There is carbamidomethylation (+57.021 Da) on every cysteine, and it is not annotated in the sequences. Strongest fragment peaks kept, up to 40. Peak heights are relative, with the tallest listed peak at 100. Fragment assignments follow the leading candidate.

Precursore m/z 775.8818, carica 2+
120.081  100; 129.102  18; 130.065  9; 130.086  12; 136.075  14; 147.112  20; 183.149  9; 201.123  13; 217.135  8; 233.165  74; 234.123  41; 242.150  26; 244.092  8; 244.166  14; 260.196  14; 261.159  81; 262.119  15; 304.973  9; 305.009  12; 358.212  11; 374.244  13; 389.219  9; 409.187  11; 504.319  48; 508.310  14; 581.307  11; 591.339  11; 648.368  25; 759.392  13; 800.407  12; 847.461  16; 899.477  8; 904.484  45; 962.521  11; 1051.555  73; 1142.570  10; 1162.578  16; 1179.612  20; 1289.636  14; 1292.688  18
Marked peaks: 120.081 immonium F, 234.123 a2, 147.112 y1, 129.102 y1-H2O, 262.119 b2, 508.310 y4, 260.196 y2, 136.075 immonium Y, 1289.636 y10, 800.407 y6, 130.086 y1-NH3, 409.187 b3, 1142.570 y9, 899.477 y7
Peptide: NFFNEVYETFIK
ID confidence: 99%
Formula: C75H103N15O21 | Explained intensity: 33% | Bond coverage: 7 of 11 | Precursor neutral mass: 1549.749 Da | Residues the ladder does not order: N1-F2, N4-E5, Y7-E8, T9-F10

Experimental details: The peptides result from digestion with trypsin. Precursors were fragmented using HCD; instrument: Q Exactive HF-X.